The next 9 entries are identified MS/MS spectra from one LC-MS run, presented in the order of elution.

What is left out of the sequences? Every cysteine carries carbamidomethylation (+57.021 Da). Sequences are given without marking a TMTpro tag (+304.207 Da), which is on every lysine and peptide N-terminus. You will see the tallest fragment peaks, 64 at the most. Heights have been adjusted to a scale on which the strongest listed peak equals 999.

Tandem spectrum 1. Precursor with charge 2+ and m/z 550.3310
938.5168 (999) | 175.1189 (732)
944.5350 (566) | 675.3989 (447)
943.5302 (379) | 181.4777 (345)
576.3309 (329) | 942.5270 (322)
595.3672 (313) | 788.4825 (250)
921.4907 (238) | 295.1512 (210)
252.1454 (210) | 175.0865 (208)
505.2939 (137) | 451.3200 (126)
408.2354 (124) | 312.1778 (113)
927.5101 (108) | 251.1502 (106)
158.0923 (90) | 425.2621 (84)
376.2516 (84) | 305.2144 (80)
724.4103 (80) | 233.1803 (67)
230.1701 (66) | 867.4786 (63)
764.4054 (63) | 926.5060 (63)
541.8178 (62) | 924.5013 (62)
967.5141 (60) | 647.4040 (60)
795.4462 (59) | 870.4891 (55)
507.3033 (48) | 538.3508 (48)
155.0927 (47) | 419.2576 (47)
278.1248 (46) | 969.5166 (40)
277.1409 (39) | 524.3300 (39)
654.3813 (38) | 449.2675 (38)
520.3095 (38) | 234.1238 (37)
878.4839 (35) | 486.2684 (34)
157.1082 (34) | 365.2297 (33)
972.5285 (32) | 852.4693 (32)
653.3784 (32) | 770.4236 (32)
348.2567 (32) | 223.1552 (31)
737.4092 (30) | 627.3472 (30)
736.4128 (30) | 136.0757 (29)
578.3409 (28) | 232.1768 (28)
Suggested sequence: AEAVLHR 0.99
Annotated peaks:
175.1189: y1
312.1778: y2
425.2621: y3
524.3300: y4
595.3672: y5
724.4103: y6
376.2516: b1
505.2939: b2
576.3309: b3
675.3989: b4
788.4825: b5
157.1082: y1-H2O
158.0923: y1-NH3
295.1512: y2-NH3
408.2354: y3-NH3
507.3033: y4-NH3
578.3409: y5-NH3
348.2567: a1
647.4040: a4
541.8178: parent-NH3^2+
305.2144: intact tag

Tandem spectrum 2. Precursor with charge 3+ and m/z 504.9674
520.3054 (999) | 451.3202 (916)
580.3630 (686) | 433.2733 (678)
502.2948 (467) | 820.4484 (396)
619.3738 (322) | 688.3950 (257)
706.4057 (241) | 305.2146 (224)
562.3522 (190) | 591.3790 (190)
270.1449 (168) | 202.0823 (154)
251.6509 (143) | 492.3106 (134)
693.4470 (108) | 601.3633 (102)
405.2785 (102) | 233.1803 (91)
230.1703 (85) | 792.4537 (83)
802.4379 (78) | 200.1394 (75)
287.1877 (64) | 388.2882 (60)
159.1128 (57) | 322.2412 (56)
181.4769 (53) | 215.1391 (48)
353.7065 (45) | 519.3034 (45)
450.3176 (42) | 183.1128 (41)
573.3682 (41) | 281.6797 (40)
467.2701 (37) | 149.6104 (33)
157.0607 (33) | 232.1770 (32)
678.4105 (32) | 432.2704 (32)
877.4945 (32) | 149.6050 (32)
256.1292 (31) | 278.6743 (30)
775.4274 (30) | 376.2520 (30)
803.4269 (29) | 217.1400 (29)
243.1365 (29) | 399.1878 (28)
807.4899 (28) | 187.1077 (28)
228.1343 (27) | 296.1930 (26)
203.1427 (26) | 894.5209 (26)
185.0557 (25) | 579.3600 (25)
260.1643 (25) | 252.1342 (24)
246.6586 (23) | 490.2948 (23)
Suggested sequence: QSVSNLEK 0.99
Annotated peaks:
451.3202: y1
580.3630: y2
693.4470: y3
807.4899: y4
894.5209: y5
433.2733: b1
520.3054: b2
619.3738: b3
706.4057: b4
820.4484: b5
562.3522: y2-H2O
281.6797: y2-H2O^2+
877.4945: y5-NH3
502.2948: b2-H2O
601.3633: b3-H2O
688.3950: b4-H2O
802.4379: b5-H2O
803.4269: b5-NH3
405.2785: a1
492.3106: a2
591.3790: a3
678.4105: a4
792.4537: a5
159.1128: int SV-CO
187.1077: int SV
200.1394: int NL-CO
202.0823: int SN
215.1391: int LE-CO
228.1343: int NL
243.1365: int LE
305.2146: intact tag

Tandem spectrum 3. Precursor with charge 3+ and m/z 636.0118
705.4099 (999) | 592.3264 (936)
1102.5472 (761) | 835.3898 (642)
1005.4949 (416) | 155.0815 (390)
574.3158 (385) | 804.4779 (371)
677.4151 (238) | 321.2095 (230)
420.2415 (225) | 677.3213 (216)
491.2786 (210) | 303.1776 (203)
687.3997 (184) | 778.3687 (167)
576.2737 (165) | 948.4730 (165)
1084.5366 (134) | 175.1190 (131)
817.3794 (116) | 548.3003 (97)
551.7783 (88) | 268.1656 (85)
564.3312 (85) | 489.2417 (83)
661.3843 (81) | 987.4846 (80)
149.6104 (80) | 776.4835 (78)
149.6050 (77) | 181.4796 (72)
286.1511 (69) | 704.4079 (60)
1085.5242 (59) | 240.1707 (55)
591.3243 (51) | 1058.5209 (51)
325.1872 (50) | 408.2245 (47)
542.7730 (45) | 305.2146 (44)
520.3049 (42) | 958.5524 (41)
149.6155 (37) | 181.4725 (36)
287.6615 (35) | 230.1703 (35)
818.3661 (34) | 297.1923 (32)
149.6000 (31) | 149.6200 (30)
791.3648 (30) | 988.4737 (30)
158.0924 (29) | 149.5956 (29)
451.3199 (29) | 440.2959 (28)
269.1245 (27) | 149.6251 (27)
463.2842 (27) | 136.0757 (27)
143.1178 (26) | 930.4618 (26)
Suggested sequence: DATLVPGLGTTSGEQR 0.99
Annotated peaks:
175.1190: y1
303.1776: y2
489.2417: y4
576.2737: y5
677.3213: y6
778.3687: y7
835.3898: y8
948.4730: y9
1005.4949: y10
1102.5472: y11
551.7783: y11^2+
420.2415: b1
491.2786: b2
592.3264: b3
705.4099: b4
804.4779: b5
958.5524: b7
158.0924: y1-NH3
286.1511: y2-NH3
817.3794: y8-H2O
818.3661: y8-NH3
930.4618: y9-H2O
987.4846: y10-H2O
988.4737: y10-NH3
1084.5366: y11-H2O
1085.5242: y11-NH3
542.7730: y11-H2O^2+
574.3158: b3-H2O
687.3997: b4-H2O
463.2842: a2
564.3312: a3
677.4151: a4
776.4835: a5
155.0815: int PG
268.1656: int PGL
325.1872: int PGLG
305.2146: intact tag

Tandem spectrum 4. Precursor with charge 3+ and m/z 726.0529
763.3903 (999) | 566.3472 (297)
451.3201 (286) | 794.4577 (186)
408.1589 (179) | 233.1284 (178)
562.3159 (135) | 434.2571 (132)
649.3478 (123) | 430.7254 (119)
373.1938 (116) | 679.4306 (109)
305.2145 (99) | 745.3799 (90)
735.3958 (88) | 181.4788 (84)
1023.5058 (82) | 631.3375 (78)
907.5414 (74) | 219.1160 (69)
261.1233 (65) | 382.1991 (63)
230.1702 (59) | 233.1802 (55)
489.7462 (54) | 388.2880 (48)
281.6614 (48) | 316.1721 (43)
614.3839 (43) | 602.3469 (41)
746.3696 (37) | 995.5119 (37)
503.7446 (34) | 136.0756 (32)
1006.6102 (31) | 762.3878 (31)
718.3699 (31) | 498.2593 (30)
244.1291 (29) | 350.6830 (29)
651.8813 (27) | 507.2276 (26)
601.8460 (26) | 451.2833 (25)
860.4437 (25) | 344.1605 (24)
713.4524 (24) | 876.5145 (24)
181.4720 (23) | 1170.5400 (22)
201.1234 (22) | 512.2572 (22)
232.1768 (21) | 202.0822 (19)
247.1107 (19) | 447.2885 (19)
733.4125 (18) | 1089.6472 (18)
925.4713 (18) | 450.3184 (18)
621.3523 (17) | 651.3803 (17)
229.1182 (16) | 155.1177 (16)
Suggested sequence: EQSNPYM[Oxidation]VLDIDK 0.99
Annotated peaks:
451.3201: y1
566.3472: y2
679.4306: y3
794.4577: y4
907.5414: y5
1006.6102: y6
434.2571: b1
562.3159: b2
649.3478: b3
763.3903: b4
860.4437: b5
1023.5058: b6
1170.5400: b7
1089.6472: y7-CH4SO
631.3375: b3-H2O
745.3799: b4-H2O
746.3696: b4-NH3
621.3523: a3
735.3958: a4
995.5119: a6
201.1234: int LD-CO
202.0822: int SN
219.1160: int M[Oxidation]V-CO
229.1182: int LD
233.1284: int PY-CO
247.1107: int M[Oxidation]V
261.1233: int PY
408.1589: int PYM[Oxidation]
507.2276: int PYM[Oxidation]V
136.0756: immonium Y
305.2145: intact tag

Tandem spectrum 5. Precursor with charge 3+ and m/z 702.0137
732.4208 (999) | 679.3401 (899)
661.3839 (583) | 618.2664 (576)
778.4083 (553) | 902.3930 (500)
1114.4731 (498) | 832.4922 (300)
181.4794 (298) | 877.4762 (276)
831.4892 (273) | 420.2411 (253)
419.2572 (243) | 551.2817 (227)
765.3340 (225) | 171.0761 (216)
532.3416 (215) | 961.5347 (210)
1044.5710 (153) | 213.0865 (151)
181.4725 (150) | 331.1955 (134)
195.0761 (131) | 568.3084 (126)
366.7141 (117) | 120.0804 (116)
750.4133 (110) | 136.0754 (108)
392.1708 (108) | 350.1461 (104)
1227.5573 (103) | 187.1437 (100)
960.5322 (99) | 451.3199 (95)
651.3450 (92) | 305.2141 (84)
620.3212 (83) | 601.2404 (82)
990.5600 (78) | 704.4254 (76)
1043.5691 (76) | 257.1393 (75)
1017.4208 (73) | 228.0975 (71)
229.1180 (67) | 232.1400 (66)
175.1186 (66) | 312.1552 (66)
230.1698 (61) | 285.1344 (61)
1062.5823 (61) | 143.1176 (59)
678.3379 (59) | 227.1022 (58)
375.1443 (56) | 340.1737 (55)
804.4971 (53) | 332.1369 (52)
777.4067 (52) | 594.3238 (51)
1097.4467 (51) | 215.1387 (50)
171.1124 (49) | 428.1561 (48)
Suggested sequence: DMQVVLPDHFPECGR 0.99
Annotated peaks:
175.1186: y1
232.1400: y2
392.1708: y3
618.2664: y5
765.3340: y6
902.3930: y7
1017.4208: y8
1114.4731: y9
1227.5573: y10
420.2411: b1
551.2817: b2
679.3401: b3
778.4083: b4
877.4762: b5
990.5600: b6
375.1443: y3-NH3
601.2404: y5-NH3
1097.4467: y9-NH3
651.3450: a3
750.4133: a4
213.0865: int PD
227.1022: int PE
257.1393: int HF-CO
285.1344: int HF
350.1461: int PDH
120.0804: immonium F
305.2141: intact tag

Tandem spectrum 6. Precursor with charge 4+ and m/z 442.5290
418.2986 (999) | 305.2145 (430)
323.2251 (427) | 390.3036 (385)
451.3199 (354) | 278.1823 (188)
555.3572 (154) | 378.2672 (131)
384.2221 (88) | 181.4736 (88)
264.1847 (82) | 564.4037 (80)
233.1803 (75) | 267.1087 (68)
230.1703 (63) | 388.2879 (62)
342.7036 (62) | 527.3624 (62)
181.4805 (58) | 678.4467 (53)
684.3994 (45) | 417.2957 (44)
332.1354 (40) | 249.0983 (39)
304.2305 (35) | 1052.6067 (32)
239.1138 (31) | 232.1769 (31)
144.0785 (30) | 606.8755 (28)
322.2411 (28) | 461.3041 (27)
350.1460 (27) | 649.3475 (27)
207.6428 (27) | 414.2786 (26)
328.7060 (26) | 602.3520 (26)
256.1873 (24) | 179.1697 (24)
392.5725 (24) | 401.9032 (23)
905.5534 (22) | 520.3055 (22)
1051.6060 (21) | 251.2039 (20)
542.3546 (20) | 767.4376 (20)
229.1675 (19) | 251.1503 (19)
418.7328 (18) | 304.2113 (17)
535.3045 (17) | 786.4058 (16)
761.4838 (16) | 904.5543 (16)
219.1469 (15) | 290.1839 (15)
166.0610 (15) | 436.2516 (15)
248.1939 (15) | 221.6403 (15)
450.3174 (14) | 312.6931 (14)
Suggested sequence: LHEAEKK 0.85
Annotated peaks:
451.3199: y1
542.3546: y4^2+
606.8755: y5^2+
418.2986: b1
555.3572: b2
278.1823: b2^2+
684.3994: b3
342.7036: b3^2+
390.3036: a1
527.3624: a2
239.1138: int HE-CO
249.0983: int HE-H2O
267.1087: int HE
305.2145: intact tag

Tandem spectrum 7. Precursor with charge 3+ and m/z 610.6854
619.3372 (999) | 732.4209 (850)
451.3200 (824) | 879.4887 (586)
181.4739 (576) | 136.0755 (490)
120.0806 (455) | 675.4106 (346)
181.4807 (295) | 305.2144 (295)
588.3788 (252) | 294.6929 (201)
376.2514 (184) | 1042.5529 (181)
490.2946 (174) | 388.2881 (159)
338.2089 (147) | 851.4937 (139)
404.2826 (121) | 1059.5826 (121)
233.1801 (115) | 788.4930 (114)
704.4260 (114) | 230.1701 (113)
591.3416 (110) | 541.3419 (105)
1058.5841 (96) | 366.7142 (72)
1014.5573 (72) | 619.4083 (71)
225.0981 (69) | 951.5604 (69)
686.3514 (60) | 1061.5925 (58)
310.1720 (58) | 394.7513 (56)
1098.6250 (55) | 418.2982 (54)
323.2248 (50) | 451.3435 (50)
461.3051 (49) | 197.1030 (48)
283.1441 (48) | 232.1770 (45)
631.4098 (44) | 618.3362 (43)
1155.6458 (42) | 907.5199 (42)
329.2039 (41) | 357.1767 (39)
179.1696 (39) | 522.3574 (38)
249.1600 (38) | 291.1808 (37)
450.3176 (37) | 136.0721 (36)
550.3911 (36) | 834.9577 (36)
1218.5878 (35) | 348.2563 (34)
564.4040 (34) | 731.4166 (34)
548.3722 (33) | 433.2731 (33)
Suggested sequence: ANELFYLSHK 0.99
Annotated peaks:
451.3200: y1
588.3788: y2
294.6929: y2^2+
675.4106: y3
338.2089: y3^2+
788.4930: y4
394.7513: y4^2+
951.5604: y5
1098.6250: y6
376.2514: b1
490.2946: b2
619.3372: b3
732.4209: b4
879.4887: b5
1042.5529: b6
1155.6458: b7
329.2039: y3-H2O^2+
348.2563: a1
591.3416: a3
704.4260: a4
851.4937: a5
1014.5573: a6
197.1030: int SH-CO
225.0981: int SH
357.1767: int NEL
120.0806: immonium F
136.0755: immonium Y
305.2144: intact tag

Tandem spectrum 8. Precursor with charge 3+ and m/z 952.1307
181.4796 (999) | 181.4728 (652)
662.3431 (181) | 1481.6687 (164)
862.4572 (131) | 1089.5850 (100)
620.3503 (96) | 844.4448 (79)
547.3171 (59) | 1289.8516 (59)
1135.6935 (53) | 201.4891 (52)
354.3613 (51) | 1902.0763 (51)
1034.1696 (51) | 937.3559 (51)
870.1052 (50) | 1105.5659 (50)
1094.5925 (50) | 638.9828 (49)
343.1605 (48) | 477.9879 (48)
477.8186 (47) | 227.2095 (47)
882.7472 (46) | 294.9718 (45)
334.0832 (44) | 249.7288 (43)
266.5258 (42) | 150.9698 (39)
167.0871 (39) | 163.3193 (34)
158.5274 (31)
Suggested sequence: QNDISINHFTCDEENIFAAVGR 0.90
Annotated peaks:
620.3503: y6
1105.5659: y10
1481.6687: y13
547.3171: b2
662.3431: b3
862.4572: b5
1089.5850: b7
844.4448: b5-H2O
343.1605: int NDI

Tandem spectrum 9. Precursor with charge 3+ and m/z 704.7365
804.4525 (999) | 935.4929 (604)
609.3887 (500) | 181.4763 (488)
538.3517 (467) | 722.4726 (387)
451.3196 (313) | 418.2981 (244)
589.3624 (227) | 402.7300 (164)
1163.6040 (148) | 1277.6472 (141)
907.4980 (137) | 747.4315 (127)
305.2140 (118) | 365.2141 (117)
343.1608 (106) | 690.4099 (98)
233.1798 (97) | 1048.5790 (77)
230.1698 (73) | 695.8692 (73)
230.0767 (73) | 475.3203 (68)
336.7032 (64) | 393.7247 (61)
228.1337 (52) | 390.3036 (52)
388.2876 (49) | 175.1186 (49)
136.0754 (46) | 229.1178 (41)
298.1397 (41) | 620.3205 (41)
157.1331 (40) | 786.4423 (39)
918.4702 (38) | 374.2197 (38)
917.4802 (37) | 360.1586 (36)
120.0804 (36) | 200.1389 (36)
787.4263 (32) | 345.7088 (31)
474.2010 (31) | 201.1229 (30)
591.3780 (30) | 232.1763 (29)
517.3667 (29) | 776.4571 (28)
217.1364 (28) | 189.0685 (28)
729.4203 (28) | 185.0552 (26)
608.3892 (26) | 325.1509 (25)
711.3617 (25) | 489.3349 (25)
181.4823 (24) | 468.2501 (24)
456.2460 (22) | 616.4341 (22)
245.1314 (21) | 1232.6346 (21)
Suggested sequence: IGNTGGMLDNILASK 0.99
Annotated peaks:
451.3196: y1
538.3517: y2
609.3887: y3
722.4726: y4
418.2981: b1
475.3203: b2
589.3624: b3
690.4099: b4
747.4315: b5
804.4525: b6
935.4929: b7
1048.5790: b8
1163.6040: b9
1277.6472: b10
591.3780: y3-H2O
729.4203: b5-H2O
786.4423: b6-H2O
787.4263: b6-NH3
917.4802: b7-H2O
918.4702: b7-NH3
390.3036: a1
776.4571: a6
907.4980: a7
189.0685: int GM
200.1389: int NI-CO
201.1229: int LD-CO
217.1364: int ML-CO
228.1337: int NI
229.1178: int LD
230.0767: int DN
245.1314: int ML
343.1608: int LDN
360.1586: int MLD
456.2460: int LDNI
474.2010: int MLDN
305.2140: intact tag

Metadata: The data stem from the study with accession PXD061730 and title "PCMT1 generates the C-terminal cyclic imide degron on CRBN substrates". Species in the dataset: Homo sapiens and Mus musculus. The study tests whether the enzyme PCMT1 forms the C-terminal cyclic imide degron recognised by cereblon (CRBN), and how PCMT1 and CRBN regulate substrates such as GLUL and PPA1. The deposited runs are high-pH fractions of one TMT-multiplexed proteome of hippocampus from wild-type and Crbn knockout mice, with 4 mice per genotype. The digesting enzyme was trypsin. Mass spectrometer Orbitrap Eclipse, fragmentation HCD.